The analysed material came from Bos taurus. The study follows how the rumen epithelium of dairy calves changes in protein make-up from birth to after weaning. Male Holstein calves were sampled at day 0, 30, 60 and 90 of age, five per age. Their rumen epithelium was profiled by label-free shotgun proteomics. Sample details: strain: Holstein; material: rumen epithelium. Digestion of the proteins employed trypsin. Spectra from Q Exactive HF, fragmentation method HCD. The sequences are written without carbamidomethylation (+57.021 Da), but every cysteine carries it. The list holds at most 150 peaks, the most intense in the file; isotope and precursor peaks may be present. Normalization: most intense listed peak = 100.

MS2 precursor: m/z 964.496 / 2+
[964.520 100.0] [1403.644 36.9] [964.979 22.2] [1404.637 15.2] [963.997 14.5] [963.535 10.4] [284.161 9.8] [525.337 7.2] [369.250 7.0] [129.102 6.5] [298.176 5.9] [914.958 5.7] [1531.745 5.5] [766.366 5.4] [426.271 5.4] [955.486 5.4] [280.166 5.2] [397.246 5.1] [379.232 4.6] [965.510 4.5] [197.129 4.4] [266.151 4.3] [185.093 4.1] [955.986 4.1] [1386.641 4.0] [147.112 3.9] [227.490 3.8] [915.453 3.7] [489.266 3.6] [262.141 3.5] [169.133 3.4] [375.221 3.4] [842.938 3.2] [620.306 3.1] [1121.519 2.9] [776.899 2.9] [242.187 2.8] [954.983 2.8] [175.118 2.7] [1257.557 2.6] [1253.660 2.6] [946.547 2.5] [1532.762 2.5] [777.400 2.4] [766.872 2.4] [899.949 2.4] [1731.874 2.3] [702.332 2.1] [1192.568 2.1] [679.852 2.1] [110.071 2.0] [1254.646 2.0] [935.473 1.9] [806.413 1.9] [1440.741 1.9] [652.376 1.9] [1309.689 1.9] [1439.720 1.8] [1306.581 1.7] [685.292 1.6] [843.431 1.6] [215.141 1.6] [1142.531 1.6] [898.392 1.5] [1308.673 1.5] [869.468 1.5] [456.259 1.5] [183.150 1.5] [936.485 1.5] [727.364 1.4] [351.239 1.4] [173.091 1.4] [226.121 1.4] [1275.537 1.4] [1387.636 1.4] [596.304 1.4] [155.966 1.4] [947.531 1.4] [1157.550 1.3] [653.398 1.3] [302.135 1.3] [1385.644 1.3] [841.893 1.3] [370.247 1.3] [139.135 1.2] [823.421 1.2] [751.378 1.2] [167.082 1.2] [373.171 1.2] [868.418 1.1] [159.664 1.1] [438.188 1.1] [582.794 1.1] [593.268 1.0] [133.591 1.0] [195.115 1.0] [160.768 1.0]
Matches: {"VPSIKPNAGEESVMNLDK": "99%"}
Modifications: none
Molecular formula: C82H138N22O29S
Bond coverage: 14 of 17
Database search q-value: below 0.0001
Source protein: Succinate dehydrogenase [ubiquinone] flavoprotein subunit, mitochondrial (SDHA, P31039)
Position in protein: 482-499
Stretches of unproven order: G9-E11, S12-V13
Fragment annotation: 147.11 -> y1+; 262.14 -> y2+; 375.22 -> y3+; 489.27 -> y4+; 620.31 -> y5+; 806.41 -> y7+; 1121.52 -> y10+; 1192.57 -> y11+; 1306.58 -> y12+; 1403.64 -> y13+; 702.33 -> y13++; 1531.75 -> y14+; 766.37 -> y14++; 1731.87 -> y16+; 914.96 -> y17++; 197.13 -> b2+; 284.16 -> b3+; 397.25 -> b4+; 525.34 -> b5+; 1308.67 -> b13+; 1439.72 -> b14+; 129.10 -> y1-H2O+; 1385.64 -> y13-H2O+; 1386.64 -> y13-NH3+; 266.15 -> b3-H2O+; 379.23 -> b4-H2O+; 596.30 -> b12-H2O++; 169.13 -> a2+; 369.25 -> a4+; 955.49 -> parent-H2O++; 167.08 -> internal PS-H2O; 185.09 -> internal PS; 242.19 -> internal IK; 280.17 -> internal PSI-H2O; 298.18 -> internal PSI; 426.27 -> internal PSIK; 766.87 -> y14++ M+1; 915.45 -> y17++ M+1; 955.99 -> parent-H2O++ M+1; 1387.64 -> y13-NH3+ M+1; 1404.64 -> y13+ M+1